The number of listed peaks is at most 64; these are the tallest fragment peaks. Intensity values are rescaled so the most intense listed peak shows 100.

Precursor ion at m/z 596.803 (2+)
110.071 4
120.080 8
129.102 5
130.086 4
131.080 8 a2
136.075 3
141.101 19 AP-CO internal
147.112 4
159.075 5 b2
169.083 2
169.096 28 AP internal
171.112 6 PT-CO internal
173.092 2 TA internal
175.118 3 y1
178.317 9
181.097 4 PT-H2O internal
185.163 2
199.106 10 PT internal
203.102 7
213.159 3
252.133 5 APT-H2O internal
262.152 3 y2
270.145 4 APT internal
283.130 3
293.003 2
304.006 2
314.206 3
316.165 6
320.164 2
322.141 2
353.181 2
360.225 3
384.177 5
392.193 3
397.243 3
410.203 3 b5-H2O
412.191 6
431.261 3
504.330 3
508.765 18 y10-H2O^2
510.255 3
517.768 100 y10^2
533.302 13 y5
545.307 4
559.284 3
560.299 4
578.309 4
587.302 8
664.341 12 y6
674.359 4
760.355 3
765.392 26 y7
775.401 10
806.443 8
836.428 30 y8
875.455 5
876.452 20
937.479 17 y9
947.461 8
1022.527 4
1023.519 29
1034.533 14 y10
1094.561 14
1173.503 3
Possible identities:
* SAPTATMGTLSR	secure
Modified residues: none | Bond coverage: 8 of 11 | Species: Rhodotorula toruloides | Observed mass: 1191.591 Da | Order not shown by the fragments: S1-A2, G8-L10

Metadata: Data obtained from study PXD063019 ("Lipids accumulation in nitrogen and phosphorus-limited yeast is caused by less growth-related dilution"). The study covers Yarrowia lipolytica and Rhodotorula toruloides. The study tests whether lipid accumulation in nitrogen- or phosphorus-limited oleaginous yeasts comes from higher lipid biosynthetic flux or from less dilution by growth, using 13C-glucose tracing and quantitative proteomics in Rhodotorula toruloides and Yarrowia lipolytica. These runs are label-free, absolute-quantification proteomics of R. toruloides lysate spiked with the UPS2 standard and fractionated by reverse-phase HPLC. Experimental condition: strain: IFO0880; material: cells; method: label-free data-dependent acquisition, Orbitrap Fusion Lumos. The digest was prepared with trypsin. Ion dissociation was performed by HCD.